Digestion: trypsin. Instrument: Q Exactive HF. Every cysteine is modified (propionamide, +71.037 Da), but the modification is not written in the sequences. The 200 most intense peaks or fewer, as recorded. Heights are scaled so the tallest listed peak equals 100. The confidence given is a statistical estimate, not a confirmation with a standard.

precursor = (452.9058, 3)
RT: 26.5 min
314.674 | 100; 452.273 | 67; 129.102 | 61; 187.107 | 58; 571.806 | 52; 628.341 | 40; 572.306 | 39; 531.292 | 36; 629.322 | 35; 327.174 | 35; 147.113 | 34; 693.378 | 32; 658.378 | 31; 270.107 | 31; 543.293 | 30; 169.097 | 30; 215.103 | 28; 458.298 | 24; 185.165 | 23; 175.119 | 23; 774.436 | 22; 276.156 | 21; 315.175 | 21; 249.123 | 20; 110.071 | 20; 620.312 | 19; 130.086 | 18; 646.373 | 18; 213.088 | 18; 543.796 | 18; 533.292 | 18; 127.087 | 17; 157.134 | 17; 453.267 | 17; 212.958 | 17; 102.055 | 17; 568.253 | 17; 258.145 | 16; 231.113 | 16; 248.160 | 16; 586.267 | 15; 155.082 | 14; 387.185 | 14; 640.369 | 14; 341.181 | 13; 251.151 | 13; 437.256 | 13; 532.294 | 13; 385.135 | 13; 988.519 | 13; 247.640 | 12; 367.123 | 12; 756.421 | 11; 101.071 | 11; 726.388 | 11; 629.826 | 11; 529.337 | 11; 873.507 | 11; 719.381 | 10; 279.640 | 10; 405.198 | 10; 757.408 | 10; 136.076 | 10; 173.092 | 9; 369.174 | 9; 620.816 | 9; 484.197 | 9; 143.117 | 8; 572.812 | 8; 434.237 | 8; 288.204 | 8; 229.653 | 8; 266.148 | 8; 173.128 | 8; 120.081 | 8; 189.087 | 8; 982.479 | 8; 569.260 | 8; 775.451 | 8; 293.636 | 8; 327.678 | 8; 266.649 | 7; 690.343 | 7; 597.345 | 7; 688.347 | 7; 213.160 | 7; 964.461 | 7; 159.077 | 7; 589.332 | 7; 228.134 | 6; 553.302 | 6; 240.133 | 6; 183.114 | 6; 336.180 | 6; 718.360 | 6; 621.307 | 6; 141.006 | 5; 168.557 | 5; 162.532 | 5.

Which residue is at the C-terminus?
Residue: lysine (K).

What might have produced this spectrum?
1. VDGPDVQIKEEK [99%]

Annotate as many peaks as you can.
Q immonium 101.071 | E immonium 102.055 | y1-H2O 129.102 | y1-NH3 130.086 | y1 147.113 | a2 187.107 | b2 215.103 | y2-H2O 258.145 | internal DGP 270.107 | y2 276.156 | a4 341.181 | b4 369.174 | internal DGPD 385.135 | y3-H2O 387.185 | y3 405.198 | y7^2+ 437.256 | b5 484.197 | y4 533.292 | y9^2+ 543.293 | y9^2+ isotope 543.796 | internal PDVQI 553.302 | y10^2+ 571.806 | y10^2+ isotope 572.306 | y10^2+ 2nd isotope 572.812 | y11-H2O^2+ 620.312 | y11-H2O^2+ isotope 620.816 | y11^2+ 629.322 | y11^2+ isotope 629.826 | y5 646.373 | y6-H2O 756.421 | y6-NH3 757.408 | y6 774.436 | y7 873.507 | y8 988.519